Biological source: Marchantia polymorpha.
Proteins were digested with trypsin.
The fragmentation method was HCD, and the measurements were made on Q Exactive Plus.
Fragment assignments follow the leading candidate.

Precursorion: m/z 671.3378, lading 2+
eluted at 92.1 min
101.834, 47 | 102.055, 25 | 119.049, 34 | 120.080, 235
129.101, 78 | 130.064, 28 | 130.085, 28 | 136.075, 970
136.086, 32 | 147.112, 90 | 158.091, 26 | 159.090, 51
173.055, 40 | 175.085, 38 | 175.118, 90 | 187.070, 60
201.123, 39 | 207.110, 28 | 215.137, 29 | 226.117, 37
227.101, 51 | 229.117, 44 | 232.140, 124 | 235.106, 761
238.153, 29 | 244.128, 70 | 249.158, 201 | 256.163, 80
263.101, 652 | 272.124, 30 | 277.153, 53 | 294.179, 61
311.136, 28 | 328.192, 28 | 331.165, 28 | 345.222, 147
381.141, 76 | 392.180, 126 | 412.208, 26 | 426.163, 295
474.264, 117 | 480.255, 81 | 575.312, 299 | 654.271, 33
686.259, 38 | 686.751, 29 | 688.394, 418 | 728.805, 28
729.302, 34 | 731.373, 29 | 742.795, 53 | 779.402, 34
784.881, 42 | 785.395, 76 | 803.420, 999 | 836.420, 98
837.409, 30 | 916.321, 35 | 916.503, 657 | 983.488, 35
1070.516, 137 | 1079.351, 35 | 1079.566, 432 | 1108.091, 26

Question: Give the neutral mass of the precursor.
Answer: In daltons, 1340.661, from (m/z − 1.00728) × 2.

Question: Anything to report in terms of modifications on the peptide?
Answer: No, there is none to report.

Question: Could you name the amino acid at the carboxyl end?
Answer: R, that is, arginine.

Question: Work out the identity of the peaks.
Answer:
102.055 immonium E
120.080 immonium F
136.075 immonium Y
158.091 y1-NH3+
175.118 y1+
201.123 LD-CO internal
215.137 LT internal
229.117 LD internal
232.140 y2+
235.106 a2+
249.158 YL-CO internal
263.101 b2+
277.153 YL internal
311.136 FY internal
328.192 y3-NH3+
345.222 y3+
392.180 YLD internal
426.163 b3+
474.264 y4+
575.312 y5+
654.271 b5+
688.394 y6+
803.420 y7+
916.503 y8+
1079.566 y9+

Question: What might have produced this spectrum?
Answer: DFYLDLTELGR, confident, 99%

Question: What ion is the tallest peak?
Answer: It is y7+ at m/z 803.420: the last 7 residues (DLTELGR), charge 1+.

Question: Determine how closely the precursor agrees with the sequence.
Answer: Computed m/z 671.3379, giving -0.1 ppm error.

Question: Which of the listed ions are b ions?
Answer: b2, b3 and b5.

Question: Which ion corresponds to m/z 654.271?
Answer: For m/z 654.271, the assignment is b5+: the first 5 residues (DFYLD), charge 1+.